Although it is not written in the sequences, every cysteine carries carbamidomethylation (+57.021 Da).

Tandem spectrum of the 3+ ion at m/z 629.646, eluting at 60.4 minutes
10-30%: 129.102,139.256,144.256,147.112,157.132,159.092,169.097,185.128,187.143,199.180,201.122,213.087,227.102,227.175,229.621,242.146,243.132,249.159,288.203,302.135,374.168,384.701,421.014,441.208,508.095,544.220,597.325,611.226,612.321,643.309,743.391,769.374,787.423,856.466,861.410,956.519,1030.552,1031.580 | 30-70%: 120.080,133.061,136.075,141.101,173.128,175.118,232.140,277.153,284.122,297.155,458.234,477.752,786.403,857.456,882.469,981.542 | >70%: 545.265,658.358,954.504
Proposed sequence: ASNPEFSSIPAQISPEGR (prob. 90%)
Modified residues: none; Formula: C81H127N23O29; Theoretical neutral mass: 1885.9170 Da; Intensity explained: 46%; Bonds covered: 8 of 17; Source protein: Talin-1 (TLN1, Q9Y490); Residues: 1576-1593; Peptide ends: one end was not made by the enzyme; Order not shown by the fragments: A1-I9, P15-E16
Ion assignments:
immonium F 120.080
y1 175.118
y4^2+ 229.621
y2 232.140
PEG internal 284.122
PAQ internal 297.155
PEF internal 374.168
y7-H2O^2+ 384.701
y4-NH3 441.208
y4 458.234
y9^2+ 477.752
y5 545.265
y12-H2O^2+ 612.321
y6 658.358
y7-NH3 769.374
y7 786.403
y8 857.456
y9 954.504

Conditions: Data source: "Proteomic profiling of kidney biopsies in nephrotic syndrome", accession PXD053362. This sample is of Homo sapiens origin. Kidney biopsies from children and adults with idiopathic nephrotic syndrome, classified as minimal change disease or focal segmental glomerulosclerosis across three age groups, were laser-microdissected into glomeruli and tubulointerstitium and analysed by label-free proteomics. The aim was to find proteomic patterns related to histological pattern and age. Recorded for this sample: material: laser-microdissected kidney biopsy tissue (FFPE); clinical group: idiopathic nephrotic syndrome. The digest was prepared with trypsin. Precursors were fragmented using HCD; instrument: Orbitrap Exploris 480.